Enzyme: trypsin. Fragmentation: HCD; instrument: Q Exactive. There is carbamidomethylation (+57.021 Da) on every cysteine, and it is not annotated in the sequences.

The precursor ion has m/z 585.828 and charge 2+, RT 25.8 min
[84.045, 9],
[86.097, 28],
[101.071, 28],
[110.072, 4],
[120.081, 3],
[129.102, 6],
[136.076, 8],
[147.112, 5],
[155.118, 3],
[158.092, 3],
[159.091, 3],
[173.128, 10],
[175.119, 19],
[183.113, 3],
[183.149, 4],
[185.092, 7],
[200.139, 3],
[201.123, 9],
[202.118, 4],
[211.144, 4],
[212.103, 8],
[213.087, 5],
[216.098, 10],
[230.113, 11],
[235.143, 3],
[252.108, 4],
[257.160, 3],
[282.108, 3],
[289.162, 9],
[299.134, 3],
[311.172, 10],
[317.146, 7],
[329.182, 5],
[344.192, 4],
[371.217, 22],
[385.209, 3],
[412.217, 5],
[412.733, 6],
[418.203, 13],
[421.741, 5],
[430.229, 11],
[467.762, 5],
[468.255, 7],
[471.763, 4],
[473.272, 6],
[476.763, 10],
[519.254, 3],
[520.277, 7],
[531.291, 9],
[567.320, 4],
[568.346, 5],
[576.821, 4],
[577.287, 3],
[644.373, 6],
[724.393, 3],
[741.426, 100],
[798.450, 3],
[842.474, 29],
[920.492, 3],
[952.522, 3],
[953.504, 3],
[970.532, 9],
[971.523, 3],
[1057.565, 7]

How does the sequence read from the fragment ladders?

The precursor, m/z 585.828 with charge state 2+, has neutral mass 1169.641 Da.

The y series goes from the C-terminus, and its starting value is water plus a proton (19.018):
y1 175.119: +156.101 = R
y2 289.162: +114.043 = N
y3 418.203: +129.041 = E
y4 531.291: +113.088 = L/I
y5 644.373: +113.082 = L/I
y6 741.426: +97.053 = P
y7 842.474: +101.048 = T
y8 970.532: +128.058 = Q
y9 1057.565: +87.033 = S
Delta (MH+ - last y): 113.08 = L/I

Reading from the N-terminal end, the b series starts at a proton (1.007):
b2 201.123: +200.116 = a gap that may be L/I + S, or T + V (this step gives no order)
b3 329.182: +128.059 = Q
b4 430.229: +101.047 = T

matched_peptide = LSQTPLIENR; calculated_mass = 1169.640 Da. The masses do not tell L from I, so that choice is not read from the ladders.

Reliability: 99%
Assignments: 84.05 E-H2O immonium, 86.10 L/I immonium, 101.07 Q immonium, 158.09 y1-NH3, 173.13 a2, 175.12 y1, 183.11 b2-H2O, 183.15 int(PL-CO), 201.12 b2, 202.12 int(QT-CO), 211.14 int(PL), 212.10 int(QT-H2O), 216.10 int(SQ), 230.11 int(QT), 289.16 y2, 299.13 int(SQT-H2O), 311.17 b3-H2O, 317.15 int(SQT), 329.18 b3, 371.22 y6²⁺, 412.22 b4-H2O, 412.73 y7-H2O²⁺, 418.20 y3, 421.74 y7²⁺, 430.23 b4, 476.76 y8-H2O²⁺, 520.28 y9-H2O²⁺, 531.29 y4, 576.82 precursor-H2O²⁺, 644.37 y5, 724.39 y6-NH3, 741.43 y6, 842.47 y7, 952.52 y8-H2O, 953.50 y8-NH3, 970.53 y8, 1057.57 y9